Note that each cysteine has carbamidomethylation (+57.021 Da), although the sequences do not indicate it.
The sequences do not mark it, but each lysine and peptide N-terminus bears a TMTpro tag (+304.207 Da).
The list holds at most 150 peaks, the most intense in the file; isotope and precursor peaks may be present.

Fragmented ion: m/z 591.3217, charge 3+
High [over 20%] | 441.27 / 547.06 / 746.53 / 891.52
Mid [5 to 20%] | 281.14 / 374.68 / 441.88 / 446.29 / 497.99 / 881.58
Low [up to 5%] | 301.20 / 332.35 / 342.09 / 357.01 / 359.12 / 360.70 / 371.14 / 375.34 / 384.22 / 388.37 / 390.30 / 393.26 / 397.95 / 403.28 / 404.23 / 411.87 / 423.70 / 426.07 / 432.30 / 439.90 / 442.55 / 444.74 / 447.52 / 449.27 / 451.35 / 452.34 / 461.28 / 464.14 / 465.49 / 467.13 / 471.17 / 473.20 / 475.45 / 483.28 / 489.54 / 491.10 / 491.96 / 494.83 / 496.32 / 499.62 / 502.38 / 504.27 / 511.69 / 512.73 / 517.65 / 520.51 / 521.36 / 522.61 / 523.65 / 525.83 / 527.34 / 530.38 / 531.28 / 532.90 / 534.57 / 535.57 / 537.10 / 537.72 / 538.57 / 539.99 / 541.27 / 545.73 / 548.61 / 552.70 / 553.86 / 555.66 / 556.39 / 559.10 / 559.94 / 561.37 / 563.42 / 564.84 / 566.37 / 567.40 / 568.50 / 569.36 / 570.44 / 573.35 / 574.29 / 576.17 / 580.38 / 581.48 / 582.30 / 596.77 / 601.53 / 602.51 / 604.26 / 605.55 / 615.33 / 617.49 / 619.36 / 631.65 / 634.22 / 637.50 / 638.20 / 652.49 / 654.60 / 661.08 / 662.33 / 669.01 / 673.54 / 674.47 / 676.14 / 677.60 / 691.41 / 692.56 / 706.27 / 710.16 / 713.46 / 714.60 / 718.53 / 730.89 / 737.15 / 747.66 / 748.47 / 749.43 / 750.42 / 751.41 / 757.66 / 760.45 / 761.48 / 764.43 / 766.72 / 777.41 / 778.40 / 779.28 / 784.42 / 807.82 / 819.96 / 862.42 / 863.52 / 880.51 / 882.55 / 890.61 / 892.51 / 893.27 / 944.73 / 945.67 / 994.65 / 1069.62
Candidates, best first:
* WGDDIPAKFD | confident, 99%
PTMs: only the fixed ones | Chemical formula: C70[13C]14H124N14[15N]4O23 | Error: -0.3 ppm | From protein: Acetyl-coenzyme A synthetase (acs, A0A5P2DMP7) | Order not shown by the fragments: W1-D4, A7-K8, F9-D10
Peak assignments: 281.14 is y2 | 881.58 is y5 | 441.27 is y5++ | 497.99 is y6++ | 778.40 is b4 | 891.52 is b5 | 446.29 is b5++ | 494.83 is b6++ | 746.53 is b8++ | 432.30 is y5-H2O++ | 779.28 is b4 iso1 | 882.55 is y5 iso1 | 892.51 is b5 iso1

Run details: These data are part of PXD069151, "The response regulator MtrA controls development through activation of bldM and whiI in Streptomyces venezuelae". Sampled organism(s): Streptomyces venezuelae. Experimental condition: strain: NRRL B-65442; material: mycelium from agar colonies; time: 5 days; mixed channels: wild type and mtrA deletion, each on MYM agar and R2YE agar; genome: NZ_CP018074.1. Peptides were produced with trypsin as the protease. The fragmentation method was CID, and the measurements were made on Orbitrap Eclipse. Fragment masses are of low resolution, good to about 0.5 m/z.